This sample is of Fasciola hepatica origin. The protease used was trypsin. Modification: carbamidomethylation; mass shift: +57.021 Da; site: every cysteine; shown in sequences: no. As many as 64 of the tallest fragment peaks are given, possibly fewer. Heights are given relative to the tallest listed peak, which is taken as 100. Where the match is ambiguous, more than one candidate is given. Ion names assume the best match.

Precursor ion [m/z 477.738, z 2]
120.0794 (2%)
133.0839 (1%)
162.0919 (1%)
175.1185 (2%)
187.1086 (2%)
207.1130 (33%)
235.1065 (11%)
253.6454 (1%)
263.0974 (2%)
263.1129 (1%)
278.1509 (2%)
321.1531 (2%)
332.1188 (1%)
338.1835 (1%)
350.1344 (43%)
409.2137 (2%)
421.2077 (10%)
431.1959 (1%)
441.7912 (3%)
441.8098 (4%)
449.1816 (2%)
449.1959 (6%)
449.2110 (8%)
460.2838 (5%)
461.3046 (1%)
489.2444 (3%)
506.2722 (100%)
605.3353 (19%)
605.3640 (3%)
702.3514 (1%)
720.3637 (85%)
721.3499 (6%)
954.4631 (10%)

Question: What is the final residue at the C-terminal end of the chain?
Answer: Arginine, i.e. R.

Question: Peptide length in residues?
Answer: The peptide has 8 residues.

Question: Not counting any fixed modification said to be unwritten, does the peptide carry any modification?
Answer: No, none.

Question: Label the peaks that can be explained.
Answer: 175.1185 -> y1+ +R, 338.1835 -> y2+ +Y, 409.2137 -> y3+ +A, 506.2722 -> y4+ +P, 605.3353 -> y5+ +V, 720.3637 -> y6+ +D, 235.1065 -> b2+ +SF, 350.1344 -> b3+ +D, 449.1959 -> b4+ +V, 321.1531 -> y2-NH3+, 489.2444 -> y4-NH3+, 702.3514 -> y6-H2O+, 332.1188 -> b3-H2O+, 431.1959 -> b4-H2O+, 207.1130 -> a2+, 421.2077 -> a4+, 954.4631 -> parent+, 120.0794 -> immonium F

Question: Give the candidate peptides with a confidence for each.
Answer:
1. SFDVPAYR, firm, 99%

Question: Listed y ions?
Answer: y1, y2, y3, y4, y5 and y6.

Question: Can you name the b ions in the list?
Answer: b2, b3 and b4.

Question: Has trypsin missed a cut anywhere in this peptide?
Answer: None.